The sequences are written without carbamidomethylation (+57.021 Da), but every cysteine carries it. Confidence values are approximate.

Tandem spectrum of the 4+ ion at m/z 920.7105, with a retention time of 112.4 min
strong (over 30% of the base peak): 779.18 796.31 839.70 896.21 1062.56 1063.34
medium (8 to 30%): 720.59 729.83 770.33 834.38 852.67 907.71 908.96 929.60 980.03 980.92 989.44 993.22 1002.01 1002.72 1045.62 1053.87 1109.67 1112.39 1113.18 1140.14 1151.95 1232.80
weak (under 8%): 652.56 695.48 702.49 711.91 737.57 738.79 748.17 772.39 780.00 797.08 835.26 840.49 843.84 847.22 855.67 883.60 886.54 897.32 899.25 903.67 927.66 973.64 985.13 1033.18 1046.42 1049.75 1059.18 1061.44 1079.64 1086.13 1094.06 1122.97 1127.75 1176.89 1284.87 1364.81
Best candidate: NIESGHYQPTTTQVFEGLSPENLYQAHQLLEK(+8.01)
Conf.: 0.90
Modifications: a heavy SILAC label on K32 | Mass error: +2.3 ppm | Matched intensity: 46% | Cleavages seen: 10 of 31 | Order not shown by the fragments: N1-I2, E3-Q8, P9-Q13, E16-G17, N22-K32
Labelled peaks:
1364.81: y11+
796.31: y13++
839.70: y14++
896.21: y15++
989.44: y17++
1062.56: y18++
1112.39: y19++
1151.95: y30+++
929.60: b8+
779.18: b14++
852.67: b15++
1002.01: b18++
1045.62: b19++
1094.06: b20++
1232.80: y10-H2O+
980.03: y17-H2O++
993.22: b18-H2O++

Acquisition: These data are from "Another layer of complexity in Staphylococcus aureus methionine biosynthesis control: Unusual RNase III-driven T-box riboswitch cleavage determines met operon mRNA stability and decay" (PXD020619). The sample was obtained from Staphylococcus aureus subsp. aureus str. Newman. The digestion used trypsin. Which fragmentation method? CID. Fragment m/z values are accurate only to about 0.5.